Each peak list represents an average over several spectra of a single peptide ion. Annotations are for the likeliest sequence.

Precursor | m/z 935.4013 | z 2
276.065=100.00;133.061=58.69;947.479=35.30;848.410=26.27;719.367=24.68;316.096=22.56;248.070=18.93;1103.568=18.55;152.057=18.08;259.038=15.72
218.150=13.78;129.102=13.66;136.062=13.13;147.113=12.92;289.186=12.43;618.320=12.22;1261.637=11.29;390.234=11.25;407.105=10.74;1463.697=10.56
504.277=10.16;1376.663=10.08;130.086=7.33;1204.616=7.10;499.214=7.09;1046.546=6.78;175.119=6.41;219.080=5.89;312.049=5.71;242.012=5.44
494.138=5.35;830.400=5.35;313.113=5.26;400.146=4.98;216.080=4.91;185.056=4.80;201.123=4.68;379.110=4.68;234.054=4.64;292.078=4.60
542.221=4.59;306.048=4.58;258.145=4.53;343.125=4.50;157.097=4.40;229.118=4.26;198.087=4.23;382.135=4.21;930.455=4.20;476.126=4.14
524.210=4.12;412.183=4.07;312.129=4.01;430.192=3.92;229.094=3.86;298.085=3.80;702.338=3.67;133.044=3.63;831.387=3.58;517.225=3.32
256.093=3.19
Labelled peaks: 129.102 = y1-H2O | 130.086 = y1-NH3 | 133.044 = immonium C(cam) | 147.113 = y1 | 157.097 = internal-GV | 201.123 = y2-NH3 | 218.150 = y2 | 219.080 = internal-MS | 229.094 = internal-NN | 229.118 = internal-VE | 248.070 = a2 | 258.145 = internal-TGV | 276.065 = b2 | 289.186 = y3 | 292.078 = internal-C(cam)M | 379.110 = a3 | 390.234 = y4 | 407.105 = b3 | 476.126 = b4-H2O | 494.138 = b4 | 504.277 = y5 | 618.320 = y6 | 702.338 = y7-NH3 | 719.367 = y7 | 830.400 = y8-H2O | 831.387 = y8-NH3 | 848.410 = y8 | 930.455 = y9-NH3 | 947.479 = y9 | 1046.546 = y10 | 1103.568 = y11 | 1204.616 = y12 | 1261.637 = y13 | 1376.663 = y14 | 1463.697 = y15
Assignment: DC(cam)MSN(deam)GTGVVETNNTAAK, 0.99
Elemental formula: C72H120N22O32S2
Share of listed intensity explained: 66%
Bond coverage: 16 of 17

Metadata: Source species: Escherichia coli. Precursors were fragmented using HCD.